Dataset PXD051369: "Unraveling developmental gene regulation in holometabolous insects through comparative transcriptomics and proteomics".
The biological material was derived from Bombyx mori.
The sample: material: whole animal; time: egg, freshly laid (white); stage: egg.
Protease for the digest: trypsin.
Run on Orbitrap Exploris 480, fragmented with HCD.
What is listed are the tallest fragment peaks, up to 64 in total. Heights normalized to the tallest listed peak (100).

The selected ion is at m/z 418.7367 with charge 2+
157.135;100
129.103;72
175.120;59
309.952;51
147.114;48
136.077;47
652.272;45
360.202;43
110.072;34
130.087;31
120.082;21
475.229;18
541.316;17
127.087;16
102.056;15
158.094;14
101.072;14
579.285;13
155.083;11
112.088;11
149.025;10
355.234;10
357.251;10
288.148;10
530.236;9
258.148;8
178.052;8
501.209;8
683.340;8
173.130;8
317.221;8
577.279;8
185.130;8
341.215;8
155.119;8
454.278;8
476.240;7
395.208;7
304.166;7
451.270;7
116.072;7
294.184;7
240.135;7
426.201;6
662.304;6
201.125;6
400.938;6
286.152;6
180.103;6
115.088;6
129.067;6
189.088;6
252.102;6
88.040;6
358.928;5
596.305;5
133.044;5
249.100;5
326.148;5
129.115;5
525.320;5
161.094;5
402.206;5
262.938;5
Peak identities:
ion	m/z
y1	147.11
y3	317.22
y4	454.28
y5	541.32
b6	577.28
y1-H2O	129.10
y1-NH3	130.09
a2	155.08
Imm-E	102.06
Imm-H	110.07
Matches:
1. [Glu->pyro-Glu]-EAISHGLK: possible
Measured neutral mass: 835.459 Da